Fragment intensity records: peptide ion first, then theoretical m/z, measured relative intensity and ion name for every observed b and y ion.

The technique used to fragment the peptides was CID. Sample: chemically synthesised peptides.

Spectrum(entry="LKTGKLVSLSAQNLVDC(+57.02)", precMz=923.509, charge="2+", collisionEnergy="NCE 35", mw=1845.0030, data=[(294.075,4,"y2"),(343.234,1,"b3"),(393.144,3,"y3"),(400.255,2,"b4"),(506.228,2,"y4"),(514.329,6,"b10^2+"),(528.350,6,"b5"),(613.877,8,"b12^2+"),(620.271,5,"y5"),(641.434,8,"b6"),(670.898,6,"b13^2+"),(723.885,3,"y13^2+"),(727.440,18,"b14^2+"),(740.503,46,"b7"),(748.329,5,"y6"),(752.395,1,"y14^2+"),(776.975,46,"b15^2+"),(802.919,4,"y15^2+"),(819.367,6,"y7"),(827.535,13,"b8"),(834.488,100,"b16^2+"),(866.967,4,"y16^2+"),(906.399,19,"y8"),(940.619,43,"b9"),(1019.483,6,"y9"),(1027.651,17,"b10"),(1098.688,11,"b11"),(1106.515,17,"y10"),(1205.583,5,"y11"),(1226.747,16,"b12"),(1318.667,2,"y12"),(1340.790,7,"b13"),(1453.874,12,"b14"),(1503.784,3,"y14"),(1552.942,7,"b15"),(1604.831,7,"y15"),(1667.969,1,"b16")])

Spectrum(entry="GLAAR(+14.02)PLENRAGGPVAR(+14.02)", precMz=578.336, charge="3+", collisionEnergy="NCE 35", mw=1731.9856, data=[(171.113,1,"b2"),(189.135,4,"y1"),(242.150,3,"b3"),(313.187,2,"b4"),(399.241,2,"y8^2+"),(456.293,100,"y4"),(468.767,3,"b9^2+"),(483.304,5,"b5"),(513.314,3,"y5"),(520.783,3,"y10^2+"),(546.817,14,"b10^2+"),(570.336,13,"y6"),(625.852,26,"y12^2+"),(639.357,5,"b13^2+"),(641.373,16,"y7"),(687.884,2,"b14^2+"),(693.441,3,"b7"),(710.910,1,"y13^2+"),(737.418,13,"b15^2+"),(746.429,2,"y14^2+"),(772.936,32,"b16^2+"),(781.947,8,"y15^2+"),(822.483,36,"b8")])

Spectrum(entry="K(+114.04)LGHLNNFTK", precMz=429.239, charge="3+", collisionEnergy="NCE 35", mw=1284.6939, data=[(147.113,4,"y1"),(248.160,3,"y2"),(275.658,11,"b4^2+"),(332.200,9,"b5^2+"),(356.229,9,"b2"),(368.703,28,"y6^2+"),(389.222,8,"b6^2+"),(395.229,7,"y3"),(413.251,3,"b3"),(437.233,8,"y7^2+"),(446.243,3,"b7^2+"),(465.743,100,"y8^2+"),(509.272,11,"y4"),(519.778,11,"b8^2+"),(522.285,40,"y9^2+"),(550.310,21,"b4"),(570.301,11,"b9^2+"),(623.315,26,"y5"),(736.399,14,"y6"),(930.479,2,"y8"),(1043.563,1,"y9")])

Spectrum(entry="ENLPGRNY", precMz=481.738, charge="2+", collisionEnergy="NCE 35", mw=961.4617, data=[(182.081,19,"y1"),(244.093,11,"b2"),(296.124,3,"y2"),(303.653,45,"y5^2+"),(357.177,15,"b3"),(360.195,8,"y6^2+"),(391.201,5,"b7^2+"),(452.225,2,"y3"),(454.230,2,"b4"),(509.247,9,"y4"),(606.299,100,"y5"),(667.352,1,"b6"),(719.383,7,"y6"),(781.395,14,"b7")])

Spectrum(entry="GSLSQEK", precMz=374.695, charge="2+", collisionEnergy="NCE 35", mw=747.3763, data=[(145.061,19,"b2"),(147.113,6,"y1"),(246.127,2,"y4^2+"),(258.145,9,"b3"),(276.155,7,"y2"),(302.669,60,"y5^2+"),(345.177,9,"b4"),(346.185,16,"y6^2+"),(404.214,14,"y3"),(473.235,7,"b5"),(491.246,100,"y4"),(602.278,5,"b6"),(604.330,75,"y5")])

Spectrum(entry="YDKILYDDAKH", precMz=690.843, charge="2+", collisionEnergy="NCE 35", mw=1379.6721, data=[(284.172,3,"y2"),(355.209,23,"y3"),(398.716,5,"b6^2+"),(407.193,26,"b3"),(431.209,8,"y7^2+"),(470.236,21,"y4"),(487.751,10,"y8^2+"),(513.743,5,"b8^2+"),(520.277,56,"b4"),(549.261,8,"b9^2+"),(551.798,59,"y9^2+"),(585.263,18,"y5"),(609.312,13,"y10^2+"),(613.309,8,"b10^2+"),(633.361,46,"b5"),(748.326,54,"y6"),(796.424,21,"b6"),(861.410,77,"y7"),(911.451,51,"b7"),(974.494,36,"y8"),(1026.478,26,"b8"),(1097.515,15,"b9"),(1225.610,100,"b10")])

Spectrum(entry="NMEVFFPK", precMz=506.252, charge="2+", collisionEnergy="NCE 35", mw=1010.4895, data=[(244.166,22,"y2"),(246.091,37,"b2"),(375.133,38,"b3"),(383.710,1,"y6^2+"),(391.234,50,"y3"),(449.231,26,"y7^2+"),(474.202,38,"b4"),(538.302,49,"y4"),(621.270,20,"b5"),(637.371,63,"y5"),(766.413,100,"y6"),(768.339,17,"b6"),(865.391,4,"b7"),(897.454,4,"y7")])

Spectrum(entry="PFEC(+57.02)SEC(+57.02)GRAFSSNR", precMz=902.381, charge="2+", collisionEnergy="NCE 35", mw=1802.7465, data=[(289.162,1,"y2"),(374.171,7,"b3"),(376.194,4,"y3"),(419.220,2,"y7^2+"),(463.226,14,"y4"),(527.746,18,"y9^2+"),(534.202,8,"b4"),(562.218,1,"b9^2+"),(592.267,3,"y10^2+"),(597.737,2,"b10^2+"),(610.294,15,"y5"),(621.234,3,"b5"),(635.783,10,"y11^2+"),(671.271,2,"b11^2+"),(681.331,32,"y6"),(714.787,5,"b12^2+"),(715.799,100,"y12^2+"),(750.276,12,"b6"),(758.303,4,"b13^2+"),(780.320,14,"y13^2+"),(815.325,8,"b14^2+"),(837.433,4,"y7"),(853.854,12,"y14^2+"),(894.454,30,"y8"),(967.328,1,"b8"),(1054.485,19,"y9"),(1123.430,20,"b9"),(1194.467,8,"b10"),(1270.559,2,"y11"),(1341.535,10,"b11"),(1428.567,4,"b12"),(1515.599,3,"b13"),(1629.642,15,"b14")])

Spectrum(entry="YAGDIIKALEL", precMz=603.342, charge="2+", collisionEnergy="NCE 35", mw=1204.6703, data=[(235.108,23,"b2"),(261.145,20,"y2"),(292.129,4,"b3"),(374.229,4,"y3"),(407.156,31,"b4"),(445.266,6,"y4"),(457.781,1,"y8^2+"),(473.274,4,"b9^2+"),(520.240,61,"b5"),(521.811,3,"y10^2+"),(537.795,89,"b10^2+"),(573.361,62,"y5"),(633.324,70,"b6"),(686.445,87,"y6"),(761.419,13,"b7"),(799.529,31,"y7"),(832.456,13,"b8"),(914.556,6,"y8"),(945.540,100,"b9"),(971.577,66,"y9"),(1042.614,5,"y10"),(1074.583,51,"b10")])

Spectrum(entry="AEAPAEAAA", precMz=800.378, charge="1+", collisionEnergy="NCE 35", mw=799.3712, data=[(272.124,2,"b3"),(369.177,14,"b4"),(440.214,15,"b5"),(529.262,51,"y6"),(569.257,20,"b6"),(600.299,22,"y7"),(640.294,55,"b7"),(711.331,100,"b8")])

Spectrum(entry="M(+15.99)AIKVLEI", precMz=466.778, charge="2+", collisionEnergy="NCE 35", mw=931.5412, data=[(132.102,2,"y1"),(219.080,9,"b2"),(261.145,12,"y2"),(301.200,1,"y5^2+"),(332.164,22,"b3"),(336.709,5,"b6^2+"),(357.742,2,"y6^2+"),(374.229,7,"y3"),(393.260,5,"y7^2+"),(401.231,88,"b7^2+"),(460.259,5,"b4"),(473.297,2,"y4"),(559.327,9,"b5"),(601.392,18,"y5"),(672.411,44,"b6"),(714.476,19,"y6"),(785.513,4,"y7"),(801.454,100,"b7")])

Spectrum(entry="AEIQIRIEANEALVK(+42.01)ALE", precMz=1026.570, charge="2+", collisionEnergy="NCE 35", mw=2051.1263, data=[(314.171,2,"b3"),(502.287,31,"y4"),(555.314,2,"b5"),(601.356,7,"y5"),(669.854,2,"b12^2+"),(711.415,4,"b6"),(714.440,6,"y6"),(726.396,5,"b13^2+"),(749.417,2,"y13^2+"),(775.930,11,"b14^2+"),(785.477,5,"y7"),(805.959,1,"y14^2+"),(824.499,10,"b7"),(860.983,54,"b15^2+"),(869.989,3,"y15^2+"),(896.502,100,"b16^2+"),(914.519,4,"y8"),(926.531,2,"y16^2+"),(953.044,36,"b17^2+"),(953.541,60,"b8"),(991.052,3,"y17^2+"),(1099.599,3,"y10"),(1138.621,7,"b10"),(1228.642,4,"y11"),(1267.664,9,"b11"),(1338.701,10,"b12"),(1341.726,2,"y12"),(1451.785,23,"b13"),(1497.827,3,"y13"),(1550.854,51,"b14"),(1720.959,3,"b15")])

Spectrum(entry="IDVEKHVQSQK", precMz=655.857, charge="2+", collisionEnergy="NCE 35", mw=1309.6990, data=[(229.118,6,"b2"),(275.171,1,"y2"),(328.187,6,"b3"),(362.203,12,"y3"),(363.698,2,"y6^2+"),(411.229,2,"b7^2+"),(427.746,7,"y7^2+"),(457.229,15,"b4"),(475.259,2,"b8^2+"),(490.262,13,"y4"),(492.267,7,"y8^2+"),(518.775,2,"b9^2+"),(541.801,100,"y9^2+"),(582.804,10,"b10^2+"),(585.324,8,"b5"),(589.330,21,"y5"),(599.315,20,"y10^2+"),(722.383,2,"b6"),(726.389,78,"y6"),(821.452,20,"b7"),(854.484,23,"y7"),(949.510,19,"b8"),(983.527,10,"y8"),(1036.542,6,"b9"),(1082.595,2,"y9"),(1164.601,7,"b10")])